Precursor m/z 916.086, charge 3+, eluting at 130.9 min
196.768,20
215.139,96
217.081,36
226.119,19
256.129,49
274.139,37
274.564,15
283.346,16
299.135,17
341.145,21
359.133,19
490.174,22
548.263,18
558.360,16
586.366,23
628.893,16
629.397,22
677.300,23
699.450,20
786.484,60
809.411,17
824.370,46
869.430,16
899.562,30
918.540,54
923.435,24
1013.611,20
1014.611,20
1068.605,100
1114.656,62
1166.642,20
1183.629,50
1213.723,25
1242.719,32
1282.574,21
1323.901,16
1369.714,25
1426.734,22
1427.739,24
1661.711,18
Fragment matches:
- 215.139: b2
- 548.263: y4
- 677.300: y5
- 824.370: y6
- 923.435: y7
- 1282.574: y10
- 1661.711: y13
Hits:
  TLLYDVDAGHMTFTEEVFENQMR (0.90)
Theoretical neutral mass: 2745.2415 Da | Matched intensity: 20% | Bonds covered: 7 of 22 | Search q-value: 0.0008 | Source protein: Dysferlin, limb girdle muscular dystrophy 2B (autosomal recessive) (dysf, A0A8C4H4J8) | Residues: 952-974 | Organism: Dicentrarchus labrax | Neutral mass: 2745.236 Da | Order not shown by the fragments: T1-L2, L3-H10, M11-F13, T14-E16, N20-R23

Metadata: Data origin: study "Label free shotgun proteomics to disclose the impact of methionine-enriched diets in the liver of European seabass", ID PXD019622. Material from Dicentrarchus labrax was analysed. Sample conditions: material: liver; time: 85 days of feeding. Proteins were digested with trypsin. Analysis was carried out on Q Exactive.